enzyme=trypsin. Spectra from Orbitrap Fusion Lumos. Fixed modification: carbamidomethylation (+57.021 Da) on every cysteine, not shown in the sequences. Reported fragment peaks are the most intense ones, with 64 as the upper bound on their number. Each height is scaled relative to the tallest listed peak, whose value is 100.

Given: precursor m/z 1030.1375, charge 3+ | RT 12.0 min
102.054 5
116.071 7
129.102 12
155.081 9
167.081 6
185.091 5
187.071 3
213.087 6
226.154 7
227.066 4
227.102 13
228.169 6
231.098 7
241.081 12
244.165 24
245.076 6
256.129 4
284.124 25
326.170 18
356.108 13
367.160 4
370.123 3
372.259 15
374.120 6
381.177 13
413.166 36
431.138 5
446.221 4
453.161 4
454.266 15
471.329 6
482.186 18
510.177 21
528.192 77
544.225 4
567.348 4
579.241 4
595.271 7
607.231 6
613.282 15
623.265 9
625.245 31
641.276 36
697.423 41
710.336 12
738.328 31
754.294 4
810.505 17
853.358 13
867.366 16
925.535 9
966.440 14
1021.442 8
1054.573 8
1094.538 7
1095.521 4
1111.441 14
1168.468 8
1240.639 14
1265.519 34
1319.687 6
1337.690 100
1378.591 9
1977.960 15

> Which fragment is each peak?
ion	m/z
y2 +PK	244.17
y3 +K	372.26
y4 +V	471.33
y6 +PE	697.42
y7 +L	810.51
y8 +D	925.54
y9 +E	1054.57
y11 +GE	1240.64
y12 +P	1337.69
y18	1977.96
b3 +EED	374.12
b6 +PPG	625.25
b7 +E	754.29
b10 +EDL	1111.44
b12 +PG	1265.52
y1-H2O	129.10
y2-H2O	226.15
y8-H2O 2+	454.27
y12-H2O	1319.69
y20-H2O 2+	1094.54
b2-H2O	241.08
b3-H2O	356.11
b4-H2O	453.16
b6-H2O	607.23
a1	102.05
a2	231.10
int(PG)	155.08
int(DP-CO)	185.09
int(GE)	187.07
int(DP)	213.09
int(ED-H2O)	227.07
int(PE)	227.10
int(VK)	228.17
int(ED)	245.08
int(PGE)	284.12
int(DLP)	326.17
int(DPPG)	367.16
int(PPGE)	381.18
int(PGEE)	413.17
int(GEED)	431.14
int(PGEED)	528.19
int(PGEEDL)	641.28

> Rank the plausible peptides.
EEDPPGEEDLPGEEDLPGEEDLPEVKPK, probability 99%